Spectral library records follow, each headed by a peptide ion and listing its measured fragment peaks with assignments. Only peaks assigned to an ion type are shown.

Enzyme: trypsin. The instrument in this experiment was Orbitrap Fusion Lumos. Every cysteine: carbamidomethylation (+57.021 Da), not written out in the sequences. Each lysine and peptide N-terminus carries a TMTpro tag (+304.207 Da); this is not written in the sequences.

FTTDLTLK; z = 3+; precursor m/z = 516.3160
add_peak(187.144, 7) (int LT-CO)
add_peak(215.139, 2) (int LT)
add_peak(305.214, 9) (whole tag)
add_peak(424.288, 5) (a1)
add_peak(451.320, 92) (y1)
add_peak(452.283, 22) (b1)
add_peak(535.321, 4) (b2-H2O)
add_peak(553.328, 11) (b2)
add_peak(564.404, 40) (y2)
add_peak(636.366, 8) (b3-H2O)
add_peak(647.439, 3) (y3-H2O)
add_peak(654.375, 9) (b3)
add_peak(665.452, 22) (y3)
add_peak(751.393, 3) (b4-H2O)
add_peak(769.404, 100) (b4)
add_peak(854.490, 4) (a5)
add_peak(882.489, 13) (b5)
add_peak(965.519, 10) (b6-H2O)
add_peak(983.533, 3) (b6)
Match confidence: secure, 99%

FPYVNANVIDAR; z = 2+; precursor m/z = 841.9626
add_peak(246.156, 71) (y2)
add_peak(261.123, 4) (int PY)
add_peak(305.214, 21) (whole tag)
add_peak(360.192, 3) (int PYV)
add_peak(361.184, 4) (y3)
add_peak(399.198, 4) (int VNAN)
add_peak(424.287, 38) (a1)
add_peak(452.283, 73) (b1)
add_peak(474.231, 4) (int PYVN)
add_peak(545.270, 4) (int PYVNA)
add_peak(573.334, 4) (y5)
add_peak(659.313, 3) (int PYVNAN)
add_peak(670.353, 4) (y6-NH3)
add_peak(684.405, 3) (a3)
add_peak(687.380, 3) (y6)
add_peak(712.399, 16) (b3)
add_peak(758.405, 6) (y7)
add_peak(811.466, 11) (b4)
add_peak(833.451, 3) (prec-NH3²⁺)
add_peak(872.457, 10) (y8)
add_peak(925.506, 4) (b5)
add_peak(971.525, 7) (y9)
add_peak(996.553, 3) (b6)
add_peak(1110.586, 6) (b7)
add_peak(1134.588, 8) (y10)
add_peak(1209.663, 3) (b8)
add_peak(1214.622, 4) (y11-NH3)
add_peak(1231.641, 100) (y11)
add_peak(1437.764, 8) (b10)
Match confidence: secure, 99%

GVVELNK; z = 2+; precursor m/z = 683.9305
add_peak(305.214, 48) (whole tag)
add_peak(362.236, 48) (b1)
add_peak(451.320, 100) (y1)
add_peak(461.304, 61) (b2)
add_peak(560.372, 38) (b3)
add_peak(565.363, 43) (y2)
add_peak(674.926, 18) (prec-H2O²⁺)
add_peak(678.449, 49) (y3)
add_peak(689.413, 97) (b4)
add_peak(802.505, 40) (b5)
add_peak(807.489, 48) (y4)
add_peak(888.552, 17) (y5-H2O)
add_peak(906.560, 34) (y5)
add_peak(916.545, 47) (b6)
add_peak(1005.624, 12) (y6)
Match confidence: secure, 99%